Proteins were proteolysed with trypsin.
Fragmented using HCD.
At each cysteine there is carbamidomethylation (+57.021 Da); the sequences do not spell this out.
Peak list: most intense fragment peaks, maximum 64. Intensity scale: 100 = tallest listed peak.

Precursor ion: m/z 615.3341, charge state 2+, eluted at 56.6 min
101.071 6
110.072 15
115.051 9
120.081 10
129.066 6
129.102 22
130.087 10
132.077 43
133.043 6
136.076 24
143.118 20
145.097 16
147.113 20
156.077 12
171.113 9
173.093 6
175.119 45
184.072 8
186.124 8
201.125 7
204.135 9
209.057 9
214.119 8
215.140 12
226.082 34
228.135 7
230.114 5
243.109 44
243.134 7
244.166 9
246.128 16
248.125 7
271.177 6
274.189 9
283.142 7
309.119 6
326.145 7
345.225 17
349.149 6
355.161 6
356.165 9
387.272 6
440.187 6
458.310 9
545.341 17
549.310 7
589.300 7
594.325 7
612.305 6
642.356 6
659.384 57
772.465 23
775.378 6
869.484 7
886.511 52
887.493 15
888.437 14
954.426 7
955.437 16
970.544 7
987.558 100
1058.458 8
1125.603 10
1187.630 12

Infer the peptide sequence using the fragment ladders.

Precursor record: m/z 615.3341 | charge 2+ | neutral mass 1228.654 Da.

y series (read from the C-terminus; start 19.018, water plus a proton):
y1 175.119: +156.101 = R
y2 274.189: +99.070 = V
y3 345.225: +71.036 = A
y4 458.310: +113.085 = L/I
y5 545.341: +87.031 = S
y6 659.384: +114.043 = N
y7 772.465: +113.081 = L/I
y8 886.511: +114.046 = N
y9 987.558: +101.047 = T
Beyond the last y ion, up to the whole peptide (MH+): 242.10 = a gap (could be N + Q, in either order)

Together the steps give <242.10>TNLNSLAVR, with each open stretch written as its mass. L is written for L/I.

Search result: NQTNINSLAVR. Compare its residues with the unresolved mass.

- NQ: calculated 242.102, observed 242.10
Peptide mass: 1228.652 Da (calculated).

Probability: 99%
Fragment assignments:
| m/z | ion |
|---|---|
| 101.071 | Imm-Q |
| 143.118 | int(AV-CO) |
| 171.113 | int(AV) |
| 175.119 | y1 |
| 201.125 | int(SL) |
| 226.082 | b2-NH3 |
| 228.135 | int(NI) |
| 230.114 | int(QT) |
| 243.109 | b2 |
| 274.189 | y2 |
| 326.145 | b3-H2O |
| 345.225 | y3 |
| 440.187 | b4-H2O |
| 458.310 | y4 |
| 545.341 | y5 |
| 549.310 | y10-H2O^2 |
| 642.356 | y6-NH3 |
| 659.384 | y6 |
| 772.465 | y7 |
| 869.484 | y8-NH3 |
| 886.511 | y8 |
| 987.558 | y9 |